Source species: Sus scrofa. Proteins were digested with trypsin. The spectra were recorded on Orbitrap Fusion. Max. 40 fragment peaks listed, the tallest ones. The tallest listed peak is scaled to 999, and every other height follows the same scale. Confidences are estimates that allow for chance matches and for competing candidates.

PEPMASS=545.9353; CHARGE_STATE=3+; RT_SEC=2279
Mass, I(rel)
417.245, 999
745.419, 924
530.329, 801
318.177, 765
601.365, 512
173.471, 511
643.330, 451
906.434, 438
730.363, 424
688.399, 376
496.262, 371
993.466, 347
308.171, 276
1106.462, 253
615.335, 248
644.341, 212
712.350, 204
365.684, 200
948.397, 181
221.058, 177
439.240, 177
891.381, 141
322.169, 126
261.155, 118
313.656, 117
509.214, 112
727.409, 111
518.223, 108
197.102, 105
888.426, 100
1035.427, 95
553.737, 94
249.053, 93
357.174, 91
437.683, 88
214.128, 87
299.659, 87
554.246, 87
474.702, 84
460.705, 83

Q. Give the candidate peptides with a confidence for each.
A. GRPQGFSC(cm)GSAIVGGGK 0.99

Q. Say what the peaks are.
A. 197.102 -> b2-NH3, 214.128 -> b2, 221.058 -> internal-SC(cm)-CO, 249.053 -> internal-SC(cm), 261.155 -> y3, 313.656 -> b6-NH3^2+, 318.177 -> y4, 322.169 -> b6^2+, 357.174 -> b7-NH3^2+, 365.684 -> b7^2+, 417.245 -> y5, 437.683 -> b8-NH3^2+, 439.240 -> b4, 474.702 -> b9^2+, 496.262 -> b5, 509.214 -> b10-H2O^2+, 518.223 -> b10^2+, 530.329 -> y6, 553.737 -> b11^2+, 601.365 -> y7, 615.335 -> a6, 643.330 -> b6, 688.399 -> y8, 712.350 -> b7-H2O, 727.409 -> y9-H2O, 730.363 -> b7, 745.419 -> y9, 888.426 -> y10-H2O, 891.381 -> b8, 906.434 -> y10, 948.397 -> b9, 993.466 -> y11, 1035.427 -> b10, 1106.462 -> b11

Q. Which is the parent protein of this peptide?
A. Keratin 8 (KRT8, A0A4X1WBM7), residues 10 to 26; number of other genes with the same peptide: 1.

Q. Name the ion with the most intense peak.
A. mz=417.245; ion=y5; description=the last 5 residues (VGGGK), charge 1+

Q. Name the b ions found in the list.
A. b2, b4, b5, b6, b7, b8, b9, b10 and b11.

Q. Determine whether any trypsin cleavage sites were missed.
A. No site was missed.